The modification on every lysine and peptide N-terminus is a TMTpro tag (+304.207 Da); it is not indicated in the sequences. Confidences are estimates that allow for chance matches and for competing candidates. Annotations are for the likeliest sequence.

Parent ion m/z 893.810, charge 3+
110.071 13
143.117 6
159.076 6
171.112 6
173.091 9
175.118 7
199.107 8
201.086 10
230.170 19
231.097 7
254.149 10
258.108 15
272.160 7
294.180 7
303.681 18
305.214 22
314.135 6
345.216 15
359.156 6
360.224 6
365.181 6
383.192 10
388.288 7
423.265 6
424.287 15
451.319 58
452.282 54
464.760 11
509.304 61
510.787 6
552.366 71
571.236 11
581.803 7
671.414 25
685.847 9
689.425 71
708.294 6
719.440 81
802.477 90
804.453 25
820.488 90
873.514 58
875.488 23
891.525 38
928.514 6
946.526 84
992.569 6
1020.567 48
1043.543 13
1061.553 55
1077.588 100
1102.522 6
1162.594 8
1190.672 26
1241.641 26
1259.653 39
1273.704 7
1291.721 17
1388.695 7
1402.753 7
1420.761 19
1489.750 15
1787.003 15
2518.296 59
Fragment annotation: 451.319 -> y1 +K, 552.366 -> y2 +T, 689.425 -> y3 +H, 345.216 -> y3^2+, 804.453 -> y4 +D, 875.488 -> y5 +A, 946.526 -> y6 +A, 1061.553 -> y7 +N[Deamidated], 1162.594 -> y8 +T, 581.803 -> y8^2+, 1259.653 -> y9 +P, 1388.695 -> y10 +E, 1489.750 -> y11 +T, 452.282 -> b1 +F, 509.304 -> b2 +G, 719.440 -> b4 +PL, 820.488 -> b5 +T, 891.525 -> b6 +A, 1020.567 -> b7 +E, 1077.588 -> b8 +G, 1190.672 -> b9 +I, 1291.721 -> b10 +T, 1420.761 -> b11 +E, 671.414 -> y3-H2O, 928.514 -> y6-H2O, 464.760 -> y6-H2O^2+, 1043.543 -> y7-H2O, 1241.641 -> y9-H2O, 685.847 -> y10-H2O^2+, 802.477 -> b5-H2O, 873.514 -> b6-H2O, 1273.704 -> b10-H2O, 1402.753 -> b11-H2O, 424.287 -> a1, 992.569 -> a7, 143.117 -> int(GI-CO), 171.112 -> int(GI), 173.091 -> int(TA), 199.107 -> int(PT), 201.086 -> int(AE), 231.097 -> int(TE), 254.149 -> int(GIT-H2O), 258.108 -> int(AEG), 272.160 -> int(GIT), 314.135 -> int(PTN[Deamidated]), 359.156 -> int(TAEG), 571.236 -> int(PTN[Deamidated]AAD), 110.071 -> imm. H, 305.214 -> intact tag
Match: FGPLTAEGITEPTN[Deamidated]AADHTK
Assignment confidence: high, 99%
Could also be: nothing close
PTMs: deamidation on N14
Formula: C106[13C]14H189N25[15N]4O39
Matched intensity: 89%
Backbone bonds with an ion: 18 of 19
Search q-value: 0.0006
Neutral mass: 2678.408 Da
Order not shown by the fragments: P3-L4

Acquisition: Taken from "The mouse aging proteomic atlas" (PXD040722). The sample is from Mus musculus. Experimental condition: strain: C57BL/6J; genotype: wild type; mixed in run: ages 6, 15, 24 and 30 months. Cleaved with trypsin. Acquired on Orbitrap Fusion Lumos.